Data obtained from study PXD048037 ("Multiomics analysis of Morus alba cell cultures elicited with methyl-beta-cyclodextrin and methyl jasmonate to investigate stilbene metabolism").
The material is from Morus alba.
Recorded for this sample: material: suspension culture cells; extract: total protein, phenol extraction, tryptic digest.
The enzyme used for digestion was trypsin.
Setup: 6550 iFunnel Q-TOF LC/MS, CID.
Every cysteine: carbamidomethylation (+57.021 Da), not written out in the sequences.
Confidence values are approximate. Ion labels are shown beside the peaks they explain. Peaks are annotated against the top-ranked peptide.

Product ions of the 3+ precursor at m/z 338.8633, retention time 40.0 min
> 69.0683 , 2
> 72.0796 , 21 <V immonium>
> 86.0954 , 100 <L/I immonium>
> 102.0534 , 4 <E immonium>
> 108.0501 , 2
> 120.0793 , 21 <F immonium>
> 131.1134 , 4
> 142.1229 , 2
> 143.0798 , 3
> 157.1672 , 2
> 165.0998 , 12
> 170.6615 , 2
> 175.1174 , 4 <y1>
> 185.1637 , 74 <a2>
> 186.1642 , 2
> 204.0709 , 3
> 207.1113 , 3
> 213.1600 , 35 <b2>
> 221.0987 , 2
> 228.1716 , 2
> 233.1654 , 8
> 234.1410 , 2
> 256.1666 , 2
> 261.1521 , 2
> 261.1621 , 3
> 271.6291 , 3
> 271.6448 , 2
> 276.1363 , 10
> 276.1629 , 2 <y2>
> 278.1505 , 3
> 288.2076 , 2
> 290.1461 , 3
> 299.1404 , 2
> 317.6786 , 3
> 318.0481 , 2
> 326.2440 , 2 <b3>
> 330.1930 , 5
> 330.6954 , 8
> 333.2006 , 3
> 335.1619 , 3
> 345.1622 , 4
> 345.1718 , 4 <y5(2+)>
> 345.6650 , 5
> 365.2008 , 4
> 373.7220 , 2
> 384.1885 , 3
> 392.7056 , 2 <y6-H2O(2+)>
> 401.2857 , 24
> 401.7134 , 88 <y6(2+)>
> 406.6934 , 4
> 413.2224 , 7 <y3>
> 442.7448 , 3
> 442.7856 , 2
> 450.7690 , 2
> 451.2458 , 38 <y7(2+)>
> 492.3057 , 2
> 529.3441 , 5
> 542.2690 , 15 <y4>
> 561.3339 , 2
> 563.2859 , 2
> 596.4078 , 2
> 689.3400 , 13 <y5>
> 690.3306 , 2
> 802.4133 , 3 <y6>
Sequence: LVLFEHTR (secure, 99%)
Mods: none; Molecular formula: C47H75N13O12; Theoretical neutral mass: 1013.5658 Da; Explained intensity: 71%; Source protein: Mitochondrial import receptor subunit TOM20 (L484_001647, W9SL37); Position in protein: 11-18; Neutral mass: 1013.568 Da